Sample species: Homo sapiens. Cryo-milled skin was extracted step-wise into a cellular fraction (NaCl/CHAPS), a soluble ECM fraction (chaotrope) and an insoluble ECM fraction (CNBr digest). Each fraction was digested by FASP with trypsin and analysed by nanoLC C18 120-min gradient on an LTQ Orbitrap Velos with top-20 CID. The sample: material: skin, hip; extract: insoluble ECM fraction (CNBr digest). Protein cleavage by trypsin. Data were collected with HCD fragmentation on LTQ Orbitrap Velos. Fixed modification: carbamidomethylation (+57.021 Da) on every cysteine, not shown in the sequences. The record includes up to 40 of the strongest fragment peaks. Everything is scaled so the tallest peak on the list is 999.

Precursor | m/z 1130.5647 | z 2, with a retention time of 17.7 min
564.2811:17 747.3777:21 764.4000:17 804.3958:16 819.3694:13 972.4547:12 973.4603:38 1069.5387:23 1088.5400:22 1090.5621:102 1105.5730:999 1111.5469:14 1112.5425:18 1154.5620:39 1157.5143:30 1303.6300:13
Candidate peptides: no peptide assigned